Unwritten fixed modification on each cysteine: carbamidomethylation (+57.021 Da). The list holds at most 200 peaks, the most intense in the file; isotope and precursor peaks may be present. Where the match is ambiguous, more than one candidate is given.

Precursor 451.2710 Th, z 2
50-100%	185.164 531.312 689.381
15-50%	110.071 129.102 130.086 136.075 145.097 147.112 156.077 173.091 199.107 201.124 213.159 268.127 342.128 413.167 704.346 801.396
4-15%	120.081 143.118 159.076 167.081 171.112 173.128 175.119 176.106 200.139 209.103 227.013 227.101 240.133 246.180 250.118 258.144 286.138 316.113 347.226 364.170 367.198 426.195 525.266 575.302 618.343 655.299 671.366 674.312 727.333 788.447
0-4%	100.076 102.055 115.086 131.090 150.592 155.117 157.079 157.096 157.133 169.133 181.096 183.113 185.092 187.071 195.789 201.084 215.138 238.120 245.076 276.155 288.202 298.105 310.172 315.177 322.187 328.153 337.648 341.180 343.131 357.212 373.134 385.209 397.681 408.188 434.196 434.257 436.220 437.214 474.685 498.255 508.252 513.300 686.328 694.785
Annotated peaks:
a2: 185.16
y7: 689.38
y5: 531.31
y1: 147.11
y1-H2O: 129.10
y1-NH3: 130.09
b2: 213.16
internal PST-H2O: 268.13
y6: 618.34
internal VAS: 258.14
internal VAS-H2O: 240.13
internal PST: 286.14
y7-H2O: 671.37
y8: 788.45
y3: 347.23
y2: 246.18
y4: 434.26
internal PSTV: 385.21
y5-H2O: 513.30
y1-NH3 M+1: 131.09
Matches:
- LVASPSTVK: almost certain
Modifications: none
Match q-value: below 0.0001
From protein: Uncharacterized AAA domain-containing protein ycf46 (HMPREF9195_01322, A0AA87NQT6)

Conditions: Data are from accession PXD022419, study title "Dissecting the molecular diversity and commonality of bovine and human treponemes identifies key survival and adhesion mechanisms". The digest was prepared with trypsin. Mass spectrometer used: Q Exactive.